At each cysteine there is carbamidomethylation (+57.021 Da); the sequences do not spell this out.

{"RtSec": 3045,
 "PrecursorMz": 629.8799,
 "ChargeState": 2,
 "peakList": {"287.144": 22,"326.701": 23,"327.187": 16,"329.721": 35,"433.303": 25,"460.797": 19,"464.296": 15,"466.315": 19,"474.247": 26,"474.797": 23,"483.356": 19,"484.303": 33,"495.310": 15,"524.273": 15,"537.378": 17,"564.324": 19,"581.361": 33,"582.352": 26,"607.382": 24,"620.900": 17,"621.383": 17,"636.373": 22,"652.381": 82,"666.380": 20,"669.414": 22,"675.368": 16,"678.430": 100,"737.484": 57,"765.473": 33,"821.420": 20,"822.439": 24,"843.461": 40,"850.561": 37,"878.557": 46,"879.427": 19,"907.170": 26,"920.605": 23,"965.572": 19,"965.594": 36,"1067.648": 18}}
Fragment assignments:
607.382  y5
678.430  y6 +A
466.315  b4
652.381  b6 +DA
765.473  b7 +L
878.557  b8 +L
965.572  b9 +S
564.324  b5-NH3
Leading candidate: RLPVDALLSFK
Chance of being right: 0.99
Mods: none
Molecular formula: C59H99N15O15
Calculated monoisotopic mass: 1257.7445 Da
Error: +0.6 ppm
Share of listed intensity explained: 31%
Bonds covered: 6 of 10
Precursor neutral mass: 1257.745 Da

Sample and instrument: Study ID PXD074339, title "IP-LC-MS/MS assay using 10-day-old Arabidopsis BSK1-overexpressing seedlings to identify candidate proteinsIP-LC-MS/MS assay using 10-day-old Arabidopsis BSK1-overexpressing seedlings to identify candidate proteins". The biological material was derived from Arabidopsis thaliana. Recorded for this sample: material: seedlings; time: 10 days; extract: anti-GFP immunoprecipitation. Digestion enzyme: trypsin. Precursors were fragmented using CID; instrument: timsTOF Pro.